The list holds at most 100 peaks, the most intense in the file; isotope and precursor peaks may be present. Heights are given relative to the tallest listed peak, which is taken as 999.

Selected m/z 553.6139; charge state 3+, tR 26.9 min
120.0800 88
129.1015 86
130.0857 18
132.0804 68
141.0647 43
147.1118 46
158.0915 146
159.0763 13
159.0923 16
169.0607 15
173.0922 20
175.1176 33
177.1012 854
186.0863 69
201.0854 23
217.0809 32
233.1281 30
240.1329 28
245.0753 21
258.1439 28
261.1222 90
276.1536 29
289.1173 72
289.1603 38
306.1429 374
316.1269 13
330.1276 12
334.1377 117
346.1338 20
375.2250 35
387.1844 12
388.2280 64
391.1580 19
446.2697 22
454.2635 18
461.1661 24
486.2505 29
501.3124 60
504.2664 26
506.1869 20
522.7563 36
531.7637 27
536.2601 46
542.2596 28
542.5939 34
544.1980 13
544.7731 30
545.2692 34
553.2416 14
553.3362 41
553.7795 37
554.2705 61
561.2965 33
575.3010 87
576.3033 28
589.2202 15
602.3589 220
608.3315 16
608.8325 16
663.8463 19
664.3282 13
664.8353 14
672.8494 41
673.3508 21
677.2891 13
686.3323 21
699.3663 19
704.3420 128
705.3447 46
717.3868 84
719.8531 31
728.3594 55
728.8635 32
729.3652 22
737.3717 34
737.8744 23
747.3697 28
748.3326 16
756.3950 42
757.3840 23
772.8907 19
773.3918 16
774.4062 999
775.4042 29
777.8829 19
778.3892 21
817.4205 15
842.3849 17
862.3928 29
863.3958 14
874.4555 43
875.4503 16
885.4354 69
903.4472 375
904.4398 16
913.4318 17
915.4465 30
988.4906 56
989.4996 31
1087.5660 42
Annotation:
m/z 147.1118: y1
m/z 276.1536: y2
m/z 375.2250: y3
m/z 504.2664: y4
m/z 575.3010: y5
m/z 704.3420: y6
m/z 817.4205: y7
m/z 874.4555: y8
m/z 988.4906: y9
m/z 1087.5660: y10
m/z 608.3315: y11(2+)
m/z 672.8494: y12(2+)
m/z 737.3717: y13(2+)
m/z 772.8907: y14(2+)
m/z 186.0863: b2
m/z 842.3849: b8
m/z 129.1015: y1-H2O
m/z 130.0857: y1-NH3
m/z 258.1439: y2-H2O
m/z 486.2505: y4-H2O
m/z 686.3323: y6-H2O
m/z 663.8463: y12-H2O(2+)
m/z 664.3282: y12-NH3(2+)
m/z 728.3594: y13-H2O(2+)
m/z 169.0607: b2-NH3
m/z 158.0915: a2
m/z 576.3033: y5 M+1
m/z 608.8325: y11(2+) M+1
m/z 664.8353: y12-NH3(2+) M+1
m/z 673.3508: y12(2+) M+1
m/z 705.3447: y6 M+1
m/z 728.8635: y13-H2O(2+) M+1
m/z 729.3652: y13-H2O(2+) M+2
m/z 737.8744: y13(2+) M+1
m/z 773.3918: y14(2+) M+1
m/z 989.4996: y9 M+1
Peptide: NAEEKVNGLEAEVEK - 0.99
PTMs: none; Formula: C69H115N19O28; Calculated monoisotopic mass: 1657.8159 Da; Precursor mass error: +2.4 ppm; Explained intensity: 22%; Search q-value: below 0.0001; Protein's organism: Caenorhabditis elegans; Neutral mass: 1657.820 Da

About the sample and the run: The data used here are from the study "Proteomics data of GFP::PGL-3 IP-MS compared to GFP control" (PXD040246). Biological source: Caenorhabditis elegans. The sample: material: embryos; treatment: heat stress (26 °C); extract: GFP-Trap immunoprecipitation. Proteins were proteolysed with trypsin. Instrument and fragmentation method: Orbitrap Exploris 480, HCD.